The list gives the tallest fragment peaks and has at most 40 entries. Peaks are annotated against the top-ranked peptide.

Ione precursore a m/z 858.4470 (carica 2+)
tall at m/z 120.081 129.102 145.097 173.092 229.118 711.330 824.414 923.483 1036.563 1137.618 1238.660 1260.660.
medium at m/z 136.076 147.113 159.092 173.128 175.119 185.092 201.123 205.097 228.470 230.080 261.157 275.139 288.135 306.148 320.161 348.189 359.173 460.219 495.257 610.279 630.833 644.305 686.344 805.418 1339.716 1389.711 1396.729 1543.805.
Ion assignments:
| m/z | ion |
|---|---|
| 120.081 | immonium F |
| 129.102 | y1-H2O |
| 145.097 | a2 |
| 147.113 | y1 |
| 173.092 | b2 |
| 205.097 | int. FG |
| 261.157 | y2 |
| 288.135 | int. FGT-H2O |
| 306.148 | int. FGT |
| 320.161 | b3 |
| 348.189 | y3 |
| 359.173 | b4-H2O |
| 460.219 | b5-H2O |
| 495.257 | y4 |
| 610.279 | y5 |
| 711.330 | y6 |
| 824.414 | y7 |
| 923.483 | y8 |
| 1036.563 | y9 |
| 1137.618 | y10 |
| 1238.660 | y11 |
| 1339.716 | y12 |
| 1396.729 | y13 |
| 1543.805 | y14 |
Interpretation: TAFGTTTLVLTDFSNK [0.99]
PTMs: none; Mass error: +1.0 ppm; Cleavages seen: 14 of 15; Protein: Endonuclease 8-like 3 (NEIL3, Q8TAT5); Species: Homo sapiens; Neutral mass: 1714.879 Da; Order not shown by the fragments: T1-A2

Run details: The sample was sourced from Homo sapiens. Sample details: strain: HEK-293T; material: nuclear extract; extract: mNeonGreen-Trap immunoprecipitation. The digesting enzyme was trypsin. Instrument and fragmentation method: Orbitrap Exploris 480, HCD.